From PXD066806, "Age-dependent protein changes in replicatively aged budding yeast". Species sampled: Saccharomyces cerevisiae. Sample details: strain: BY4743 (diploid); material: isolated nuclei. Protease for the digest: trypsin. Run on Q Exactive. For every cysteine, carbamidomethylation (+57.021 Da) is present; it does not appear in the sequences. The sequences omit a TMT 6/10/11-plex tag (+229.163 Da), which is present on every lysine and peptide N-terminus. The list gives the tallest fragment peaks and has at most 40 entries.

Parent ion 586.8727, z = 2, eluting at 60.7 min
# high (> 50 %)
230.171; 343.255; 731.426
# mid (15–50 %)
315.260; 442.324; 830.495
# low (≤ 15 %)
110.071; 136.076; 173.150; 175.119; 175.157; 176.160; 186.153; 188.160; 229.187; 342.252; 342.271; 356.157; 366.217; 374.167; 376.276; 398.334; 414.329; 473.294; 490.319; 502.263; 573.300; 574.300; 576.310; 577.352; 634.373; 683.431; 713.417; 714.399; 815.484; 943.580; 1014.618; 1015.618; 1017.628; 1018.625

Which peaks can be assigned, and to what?
y5: 731.43
intact tag: 230.17
b1: 343.26
b2: 442.32
a1: 315.26
y6: 830.50
y1: 376.28
y4: 634.37
a2: 414.33
y3: 577.35
y2: 490.32
y5++: 366.22
y5-H2O: 713.42
y5-NH3: 714.40
int(PGSN): 356.16
y2-NH3: 473.29
b5: 683.43

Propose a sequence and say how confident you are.
IVPGSNK
Chance of being right: 0.99

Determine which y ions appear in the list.
y1, y2, y3, y4, y5 and y6.